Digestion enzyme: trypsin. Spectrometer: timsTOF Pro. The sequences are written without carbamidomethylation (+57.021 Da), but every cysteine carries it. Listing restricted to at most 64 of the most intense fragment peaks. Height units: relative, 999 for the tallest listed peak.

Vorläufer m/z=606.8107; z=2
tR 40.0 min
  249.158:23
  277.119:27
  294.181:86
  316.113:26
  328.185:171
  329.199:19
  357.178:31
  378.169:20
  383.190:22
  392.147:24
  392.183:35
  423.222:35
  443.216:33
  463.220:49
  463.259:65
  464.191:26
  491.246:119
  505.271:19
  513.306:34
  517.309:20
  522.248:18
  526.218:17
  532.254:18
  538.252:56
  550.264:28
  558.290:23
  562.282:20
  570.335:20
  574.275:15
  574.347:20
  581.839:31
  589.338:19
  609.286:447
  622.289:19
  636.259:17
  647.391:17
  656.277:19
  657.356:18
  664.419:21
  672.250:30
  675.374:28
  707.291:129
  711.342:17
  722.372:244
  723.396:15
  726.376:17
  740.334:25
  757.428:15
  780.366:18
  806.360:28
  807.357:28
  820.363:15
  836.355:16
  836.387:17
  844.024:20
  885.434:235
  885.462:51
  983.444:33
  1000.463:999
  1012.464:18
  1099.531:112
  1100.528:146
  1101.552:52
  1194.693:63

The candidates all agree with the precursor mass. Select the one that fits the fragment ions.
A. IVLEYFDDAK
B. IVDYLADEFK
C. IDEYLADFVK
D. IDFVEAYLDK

B, IVDYLADEFK.

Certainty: 0.99
Ion assignments:
277.119: internal EF
294.181: y2
316.113: internal ADE
328.185: b3
392.147: internal DEF
392.183: internal DYL
423.222: y3
443.216: y7++
463.220: internal DYLA
491.246: b4
538.252: y4
550.264: y9++
609.286: y5
657.356: b6-H2O
675.374: b6
722.372: y6
885.434: y7
983.444: y8-NH3
1000.463: y8
1099.531: y9
1100.528: y9 13C